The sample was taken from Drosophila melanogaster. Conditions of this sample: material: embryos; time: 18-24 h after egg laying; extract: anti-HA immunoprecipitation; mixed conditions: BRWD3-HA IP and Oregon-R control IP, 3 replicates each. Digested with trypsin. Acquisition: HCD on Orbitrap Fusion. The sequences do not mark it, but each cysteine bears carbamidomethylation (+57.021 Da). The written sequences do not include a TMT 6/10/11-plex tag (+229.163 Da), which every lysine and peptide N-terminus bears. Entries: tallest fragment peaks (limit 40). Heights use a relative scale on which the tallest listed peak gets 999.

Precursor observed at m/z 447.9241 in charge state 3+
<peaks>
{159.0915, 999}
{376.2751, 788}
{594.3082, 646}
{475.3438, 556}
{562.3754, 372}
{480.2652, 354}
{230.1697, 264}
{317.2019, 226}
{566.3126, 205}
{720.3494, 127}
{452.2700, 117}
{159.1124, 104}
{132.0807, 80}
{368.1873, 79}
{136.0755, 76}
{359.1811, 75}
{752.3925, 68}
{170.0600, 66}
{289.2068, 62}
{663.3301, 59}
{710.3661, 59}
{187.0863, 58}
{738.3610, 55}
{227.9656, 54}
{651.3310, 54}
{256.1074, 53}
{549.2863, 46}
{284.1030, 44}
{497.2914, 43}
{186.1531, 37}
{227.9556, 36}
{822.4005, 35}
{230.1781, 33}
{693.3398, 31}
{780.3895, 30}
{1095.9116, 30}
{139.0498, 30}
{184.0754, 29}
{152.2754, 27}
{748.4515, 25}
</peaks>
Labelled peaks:
y1 +K: 376.2751
y2 +V: 475.3438
y3 +S: 562.3754
y4 +W: 748.4515
b1 +S: 317.2019
b2 +Y: 480.2652
b3 +N: 594.3082
b4 +W: 780.3895
a1: 289.2068
a2: 452.2700
a3: 566.3126
a4: 752.3925
immonium Y: 136.0755
immonium W: 159.0915
cleaved tag: 230.1697
Possible identities:
  SYNWSVK, 0.99
Modifications: only the fixed ones
Formula: C57[13C]8H98N12[15N]2O16
Calculated monoisotopic mass: 1340.7494 Da
Mass error: +0.8 ppm
Bond coverage: 6 of 6